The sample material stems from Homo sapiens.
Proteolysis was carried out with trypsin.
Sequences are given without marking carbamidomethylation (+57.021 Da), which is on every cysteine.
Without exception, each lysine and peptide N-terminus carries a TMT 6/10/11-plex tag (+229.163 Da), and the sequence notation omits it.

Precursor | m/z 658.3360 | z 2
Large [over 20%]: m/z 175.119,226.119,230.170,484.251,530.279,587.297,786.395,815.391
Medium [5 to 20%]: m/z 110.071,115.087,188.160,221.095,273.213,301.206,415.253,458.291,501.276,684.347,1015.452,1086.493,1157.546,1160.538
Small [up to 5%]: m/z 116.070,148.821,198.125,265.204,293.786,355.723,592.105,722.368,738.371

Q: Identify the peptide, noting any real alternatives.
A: ANDGPMPQTR
Match probability: 99%

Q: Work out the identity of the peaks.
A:
ion	m/z
y1+	175.119
int PQ-CO	198.125
int PQ	226.119
intact tag	230.170
a1+	273.213
b1+	301.206
b2+	415.253
y4-NH3+	484.251
y4+	501.276
b3+	530.279
b4+	587.297
b5+	684.347
y7+	786.395
b6+	815.391
y9+	1015.452

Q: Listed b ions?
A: b1, b2, b3, b4, b5 and b6.

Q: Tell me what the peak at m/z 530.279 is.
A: Peak at m/z 530.279, assigned b3+: the first 3 residues (AND), charge 1+.

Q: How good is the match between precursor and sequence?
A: Calculation gives m/z 658.3349, hence an error of +1.6 ppm.